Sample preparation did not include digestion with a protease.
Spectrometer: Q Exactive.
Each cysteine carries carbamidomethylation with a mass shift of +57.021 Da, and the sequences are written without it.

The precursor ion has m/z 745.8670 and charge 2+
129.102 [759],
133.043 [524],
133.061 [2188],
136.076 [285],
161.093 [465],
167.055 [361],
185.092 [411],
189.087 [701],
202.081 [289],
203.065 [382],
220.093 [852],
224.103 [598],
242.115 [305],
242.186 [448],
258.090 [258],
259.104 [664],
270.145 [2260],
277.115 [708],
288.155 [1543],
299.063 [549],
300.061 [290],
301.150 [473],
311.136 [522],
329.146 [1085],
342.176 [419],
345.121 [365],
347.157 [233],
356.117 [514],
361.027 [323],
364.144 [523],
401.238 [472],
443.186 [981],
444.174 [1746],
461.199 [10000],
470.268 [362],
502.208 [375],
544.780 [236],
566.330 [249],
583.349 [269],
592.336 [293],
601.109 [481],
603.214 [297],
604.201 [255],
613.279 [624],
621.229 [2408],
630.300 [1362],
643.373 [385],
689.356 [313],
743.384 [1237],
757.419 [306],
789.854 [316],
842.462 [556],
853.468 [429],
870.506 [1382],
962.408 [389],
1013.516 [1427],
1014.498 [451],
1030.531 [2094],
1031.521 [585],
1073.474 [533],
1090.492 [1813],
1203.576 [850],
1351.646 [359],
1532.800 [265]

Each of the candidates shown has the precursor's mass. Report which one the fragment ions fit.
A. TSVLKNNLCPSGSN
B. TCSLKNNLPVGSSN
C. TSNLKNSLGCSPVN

Which one? A, TSVLKNNLCPSGSN.

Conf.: confident, 99%
Peak labels:
mz,ion
133.043,immonium C(cam)
133.061,y(1)
161.093,a(2)
185.092,int PS
189.087,b(2)
202.081,y(2)-18
203.065,y(2)-17
220.093,y(2)
224.103,int PSG-18
242.115,int PSG
242.186,int LK
258.090,int CP
259.104,y(3)-18
270.145,b(3)-18
277.115,y(3)
288.155,b(3)
329.146,int PSGS
342.176,int NNL
345.121,int CPS
364.144,y(4)
401.238,b(4)
443.186,y(5)-18
444.174,y(5)-17
461.199,y(5)
502.208,int NNLC
603.214,y(6)-18
604.201,y(6)-17
621.229,y(6)
643.373,b(6)
757.419,b(7)
853.468,b(8)-17
870.506,b(8)
962.408,y(9)
1013.516,b(9)-17
1030.531,b(9)
1073.474,y(10)-17
1090.492,y(10)
1203.576,y(11)